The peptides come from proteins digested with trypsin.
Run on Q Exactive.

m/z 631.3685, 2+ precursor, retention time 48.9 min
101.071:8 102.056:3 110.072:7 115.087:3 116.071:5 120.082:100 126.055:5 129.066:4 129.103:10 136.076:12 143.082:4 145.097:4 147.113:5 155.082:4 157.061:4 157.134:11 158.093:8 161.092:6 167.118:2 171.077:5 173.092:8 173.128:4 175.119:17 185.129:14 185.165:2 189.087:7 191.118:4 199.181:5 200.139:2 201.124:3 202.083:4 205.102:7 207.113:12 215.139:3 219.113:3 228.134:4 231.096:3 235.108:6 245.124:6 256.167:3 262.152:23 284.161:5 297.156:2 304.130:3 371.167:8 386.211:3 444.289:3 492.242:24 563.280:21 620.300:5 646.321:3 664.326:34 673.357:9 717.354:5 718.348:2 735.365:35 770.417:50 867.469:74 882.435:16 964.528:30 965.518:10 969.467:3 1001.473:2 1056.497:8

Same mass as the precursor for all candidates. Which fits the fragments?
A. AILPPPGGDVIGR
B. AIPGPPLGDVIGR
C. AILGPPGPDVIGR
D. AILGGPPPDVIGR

The answer is A, AILPPPGGDVIGR. Per candidate, the matched b and y ions number 7 for A, 3 for B, 4 for C and 4 for D.

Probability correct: 99%
Ions assigned: 157.13 is a2; 158.09 is y1-NH3; 167.12 is b2-H2O; 175.12 is y1; 185.13 is b2; 444.29 is y4; 673.36 is y7; 770.42 is y8; 867.47 is y9; 964.53 is y10
Another precursor seems to contribute: TSLNSFGQSSFATATESR/3 at m/z 630.97, with 189.09 is b2; 262.15 is y2; 492.24 is y4; 563.28 is y5; 664.33 is y6; 735.37 is y7; 882.44 is y8; 969.47 is y9; 1056.50 is y10